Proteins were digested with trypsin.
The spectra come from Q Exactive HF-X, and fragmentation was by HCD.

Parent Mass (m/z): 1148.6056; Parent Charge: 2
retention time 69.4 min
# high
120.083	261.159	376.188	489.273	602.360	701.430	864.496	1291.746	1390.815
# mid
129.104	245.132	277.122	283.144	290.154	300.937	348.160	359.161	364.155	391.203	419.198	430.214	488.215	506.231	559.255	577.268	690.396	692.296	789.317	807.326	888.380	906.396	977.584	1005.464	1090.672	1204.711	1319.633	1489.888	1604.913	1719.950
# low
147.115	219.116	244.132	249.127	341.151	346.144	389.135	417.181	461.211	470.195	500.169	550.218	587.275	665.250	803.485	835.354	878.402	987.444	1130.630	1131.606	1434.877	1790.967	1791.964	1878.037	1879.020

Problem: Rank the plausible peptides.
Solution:
1) AAFESADDVVSNLIYVLIDNK, probability 0.99

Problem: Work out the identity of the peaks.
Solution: 120.083 is immonium F, 129.104 is y1-H2O, 147.115 is y1, 219.116 is AF internal, 244.132 is y2-NH3, 249.127 is FE-CO internal, 261.159 is y2, 277.122 is FE internal, 290.154 is b3, 346.144 is FES-H2O internal, 348.160 is AFE internal, 359.161 is y3-NH3, 364.155 is FES internal, 376.188 is y3, 389.135 is SADD internal, 391.203 is a4, 419.198 is b4, 489.273 is y4, 506.231 is b5, 559.255 is b6-H2O, 577.268 is b6, 602.360 is y5, 692.296 is b7, 701.430 is y6, 789.317 is b8-H2O, 807.326 is b8, 864.496 is y7, 878.402 is a9, 888.380 is b9-H2O, 906.396 is b9, 977.584 is y8, 1005.464 is b10, 1090.672 is y9, 1204.711 is y10, 1291.746 is y11, 1319.633 is b13, 1390.815 is y12, 1489.888 is y13, 1604.913 is y14, 1719.950 is y15, 1790.967 is y16, 1791.964 is y16 isotope

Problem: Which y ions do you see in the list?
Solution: y1, y2, y3, y4, y5, y6, y7, y8, y9, y10, y11, y12, y13, y14, y15 and y16.

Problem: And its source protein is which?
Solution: ATP synthase subunit delta (atpH, A0A1D2JXZ1, Brochothrix thermosphacta), residues 65 to 85.

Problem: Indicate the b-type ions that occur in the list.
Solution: b3, b4, b5, b6, b7, b8, b9, b10 and b13.

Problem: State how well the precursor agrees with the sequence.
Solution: +14.5 ppm, based on a calculated m/z of 1148.5890.